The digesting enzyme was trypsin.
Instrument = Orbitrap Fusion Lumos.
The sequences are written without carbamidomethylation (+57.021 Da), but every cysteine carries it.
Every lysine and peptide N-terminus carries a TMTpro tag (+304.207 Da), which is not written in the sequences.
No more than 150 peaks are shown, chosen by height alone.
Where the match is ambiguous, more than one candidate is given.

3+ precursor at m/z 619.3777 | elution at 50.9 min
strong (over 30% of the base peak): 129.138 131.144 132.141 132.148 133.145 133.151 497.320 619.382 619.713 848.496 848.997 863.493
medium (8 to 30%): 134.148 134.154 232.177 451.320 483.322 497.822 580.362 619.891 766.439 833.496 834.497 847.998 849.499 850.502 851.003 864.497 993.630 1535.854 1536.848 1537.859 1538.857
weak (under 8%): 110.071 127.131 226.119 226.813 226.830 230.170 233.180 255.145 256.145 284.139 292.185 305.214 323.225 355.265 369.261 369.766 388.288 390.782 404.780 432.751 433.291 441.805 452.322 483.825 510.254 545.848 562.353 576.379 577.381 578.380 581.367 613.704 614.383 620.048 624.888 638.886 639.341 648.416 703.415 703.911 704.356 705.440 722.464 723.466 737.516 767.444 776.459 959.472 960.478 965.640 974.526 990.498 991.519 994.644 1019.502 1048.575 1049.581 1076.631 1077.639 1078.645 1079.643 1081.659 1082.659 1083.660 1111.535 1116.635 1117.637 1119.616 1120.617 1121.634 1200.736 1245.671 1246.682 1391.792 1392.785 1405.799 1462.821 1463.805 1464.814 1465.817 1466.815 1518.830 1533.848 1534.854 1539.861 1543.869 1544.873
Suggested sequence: KAGQPWEK
Match probability: 99%
Also possible: -
Calculated mass: 1855.1138 Da; Mass error: -1.3 ppm; Cleavages seen: 7 of 7; Residues the ladder does not order: none
Fragment matches: {"127.131": "tag reporter", "129.138": "tag reporter", "131.144": "tag reporter", "132.141": "tag reporter", "132.148": "tag reporter", "133.145": "tag reporter", "133.151": "tag reporter", "134.148": "tag reporter", "134.154": "tag reporter", "305.214": "whole tag", "369.261": "b1++", "369.766": "b1++ isotope", "404.780": "b2++", "433.291": "b3++", "451.320": "y1", "452.322": "y1 isotope", "497.320": "b4++", "497.822": "b4++ isotope", "545.848": "b5++", "562.353": "y2-H2O", "580.362": "y2", "581.367": "y2 isotope", "613.704": "precursor-NH3+++", "619.382": "precursor+++", "619.713": "precursor+++ isotope", "620.048": "precursor+++ 2nd isotope", "638.886": "b6++", "737.516": "b1", "766.439": "y3", "767.444": "y3 isotope", "863.493": "y4", "864.497": "y4 isotope", "965.640": "a4", "974.526": "y5-NH3", "993.630": "b4", "1048.575": "y6", "1049.581": "y6 isotope", "1119.616": "y7", "1120.617": "y7 isotope", "1405.799": "b7"}